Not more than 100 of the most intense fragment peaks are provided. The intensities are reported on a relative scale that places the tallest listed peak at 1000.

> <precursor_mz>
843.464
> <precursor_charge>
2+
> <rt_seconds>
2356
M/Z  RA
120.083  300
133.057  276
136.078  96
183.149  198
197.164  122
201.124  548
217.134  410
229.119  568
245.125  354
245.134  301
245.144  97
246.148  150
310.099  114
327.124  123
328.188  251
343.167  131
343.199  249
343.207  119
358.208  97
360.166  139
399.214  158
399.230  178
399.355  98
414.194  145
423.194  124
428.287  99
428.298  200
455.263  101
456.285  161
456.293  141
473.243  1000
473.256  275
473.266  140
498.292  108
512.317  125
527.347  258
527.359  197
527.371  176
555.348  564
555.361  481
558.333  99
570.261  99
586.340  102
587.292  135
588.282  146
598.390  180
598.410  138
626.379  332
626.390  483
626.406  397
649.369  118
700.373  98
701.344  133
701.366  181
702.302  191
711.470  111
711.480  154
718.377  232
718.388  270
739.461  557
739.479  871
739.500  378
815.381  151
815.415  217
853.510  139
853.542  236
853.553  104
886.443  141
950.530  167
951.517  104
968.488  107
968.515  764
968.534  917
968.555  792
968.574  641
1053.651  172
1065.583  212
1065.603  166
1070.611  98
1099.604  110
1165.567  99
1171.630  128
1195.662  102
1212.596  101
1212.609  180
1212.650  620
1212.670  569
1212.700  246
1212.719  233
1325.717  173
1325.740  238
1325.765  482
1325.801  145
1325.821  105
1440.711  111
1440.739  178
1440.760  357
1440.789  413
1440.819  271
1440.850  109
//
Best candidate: KVDIVAINDPFIDLN (prob. 99%)
Mods: none
Theoretical neutral mass: 1684.9036 Da
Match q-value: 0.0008
From protein: Glyceraldehyde-3-phosphate dehydrogenase (GAPDH, P04406)
Taxon: Homo sapiens
Measured neutral mass: 1684.913 Da
Residues whose order the peaks leave open: K1-D3
Ions assigned:
120.083	imm F
133.057	y1
229.119	y2-17
246.148	y2
328.188	int(VDI)
343.167	y3-18
343.199	b3
358.208	int(PFI)
399.230	int(DIVA)
414.194	int(AIND)
428.287	a4
456.285	b4
473.243	int(DPFI)
527.359	a5
555.348	b5
598.390	a6
626.390	b6
700.373	y6-18
701.344	y6-17
711.480	a7
718.377	y6
739.479	b7
815.381	y7-18
853.510	b8
950.530	b9-18
951.517	b9-17
968.534	b9
1065.603	b10
1195.662	b11-17
1212.609	y11-18
1212.670	b11
1325.717	y12-18
1325.740	b12
1440.739	y13-18
1440.760	b13

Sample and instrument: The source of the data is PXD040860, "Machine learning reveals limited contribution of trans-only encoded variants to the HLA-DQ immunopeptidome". The biological material was derived from Homo sapiens. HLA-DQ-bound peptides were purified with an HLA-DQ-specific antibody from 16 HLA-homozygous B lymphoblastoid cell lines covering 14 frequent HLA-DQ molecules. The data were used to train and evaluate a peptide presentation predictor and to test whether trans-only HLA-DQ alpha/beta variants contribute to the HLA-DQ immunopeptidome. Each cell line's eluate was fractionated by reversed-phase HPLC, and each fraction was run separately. Sample conditions: run type: fraction series; strain: IHW09063; material: HLA-homozygous B lymphoblastoid cells; medium: RPMI with 15% fetal bovine serum and sodium pyruvate; extract: HLA-DQ-bound peptides (SPVL3 antibody affinity eluate); fraction: RP-HPLC fraction 25. The peptides under study were measured in the absence of a protease digestion step. These spectra were measured on TripleTOF 5600.